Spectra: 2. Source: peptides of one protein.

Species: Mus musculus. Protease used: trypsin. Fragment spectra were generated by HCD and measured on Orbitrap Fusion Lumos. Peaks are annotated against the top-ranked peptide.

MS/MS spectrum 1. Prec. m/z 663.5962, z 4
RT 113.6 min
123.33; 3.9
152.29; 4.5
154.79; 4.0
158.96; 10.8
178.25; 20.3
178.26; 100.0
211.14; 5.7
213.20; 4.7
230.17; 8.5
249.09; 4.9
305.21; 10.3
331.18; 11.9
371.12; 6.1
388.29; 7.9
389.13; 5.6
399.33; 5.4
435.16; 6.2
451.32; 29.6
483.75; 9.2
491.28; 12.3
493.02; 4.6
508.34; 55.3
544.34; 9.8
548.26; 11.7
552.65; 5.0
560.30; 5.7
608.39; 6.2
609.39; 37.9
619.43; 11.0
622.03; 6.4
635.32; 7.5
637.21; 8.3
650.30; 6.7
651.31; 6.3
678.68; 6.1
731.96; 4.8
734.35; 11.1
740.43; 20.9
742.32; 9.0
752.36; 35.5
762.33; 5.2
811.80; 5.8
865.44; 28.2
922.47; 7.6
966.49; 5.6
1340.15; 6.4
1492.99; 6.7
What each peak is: 451.32: y1 +K[+304.2071], 508.34: y2 +G, 609.39: y3 +T, 740.43: y4 +M, 491.28: b2 +[+304.2071]-AD, 651.31: b3 +C[+57.0215], 752.36: b4 +T, 865.44: b5 +I, 966.49: b6 +T, 734.35: b4-H2O, 435.16: internal TM[+15.9949]AD, 305.21: cleaved tag
Peptide call: [+304.2071]-ADC[+57.0215]TITM[+15.9949]ADSDLLALMTGK[+304.2071]
How sure: 0.99

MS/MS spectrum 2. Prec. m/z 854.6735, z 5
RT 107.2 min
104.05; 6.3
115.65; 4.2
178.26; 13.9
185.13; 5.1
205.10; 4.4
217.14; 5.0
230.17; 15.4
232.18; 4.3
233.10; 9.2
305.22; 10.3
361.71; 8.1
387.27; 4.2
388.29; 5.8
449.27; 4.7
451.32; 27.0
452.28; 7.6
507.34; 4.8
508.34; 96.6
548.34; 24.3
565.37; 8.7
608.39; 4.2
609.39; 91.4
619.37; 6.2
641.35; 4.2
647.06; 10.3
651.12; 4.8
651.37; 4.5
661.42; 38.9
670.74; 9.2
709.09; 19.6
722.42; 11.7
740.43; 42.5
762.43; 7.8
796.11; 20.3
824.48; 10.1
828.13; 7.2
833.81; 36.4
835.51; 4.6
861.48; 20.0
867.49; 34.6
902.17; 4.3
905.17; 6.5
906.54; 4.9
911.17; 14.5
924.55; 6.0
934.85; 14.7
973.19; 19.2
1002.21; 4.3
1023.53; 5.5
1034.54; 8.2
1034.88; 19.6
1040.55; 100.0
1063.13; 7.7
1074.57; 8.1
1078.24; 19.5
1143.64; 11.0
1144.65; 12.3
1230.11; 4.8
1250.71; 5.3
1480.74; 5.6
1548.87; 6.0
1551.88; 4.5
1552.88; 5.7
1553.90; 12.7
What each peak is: 451.32: y1 +K[+304.2071], 508.34: y2 +G, 609.39: y3 +T, 740.43: y4 +M, 924.55: y6 +AL, 449.27: b2 +[+304.2071]-GS, 548.34: b3 +V, 661.42: b4 +L, 1074.57: b8, 647.06: b10 3+ +K[+304.2071]K[+304.2071], 670.74: b11 3+ +A, 1063.13: b12 2+ +D, 709.09: b12 3+, 762.43: b13 3+ +C[+57.0215], 796.11: b14 3+ +T, 833.81: b15 3+ +I, 867.49: b16 3+ +T, 911.17: b17 3+ +M, 934.85: b18 3+ +A, 973.19: b19 3+ +D, 1002.21: b20 3+ +S, 1040.55: b21 3+ +D, 1078.24: b22 3+ +L, 722.42: y4-H2O, 361.71: y4-H2O 2+, 835.51: y5-H2O, 906.54: y6-H2O, 185.13: internal LA, 205.10: internal TM-CO, 233.10: internal TM, 619.37: internal K[+304.2071]AD, 104.05: imm. M, 305.22: cleaved tag
Peptide call: [+304.2071]-GSVLPNSDK[+304.2071]K[+304.2071]ADC[+57.0215]TITMADSDLLALMTGK[+304.2071]
How sure: 0.99

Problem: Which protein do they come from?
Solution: Sterol carrier protein 2 (Scp2, P32020).

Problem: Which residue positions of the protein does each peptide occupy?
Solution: GSVLPNSDKKADCTITMADSDLLALMTGK (483-511), ADCTITMADSDLLALMTGK (493-511).

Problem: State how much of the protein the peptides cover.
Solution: The peptides include 29 of the 547 residues of the protein (5%).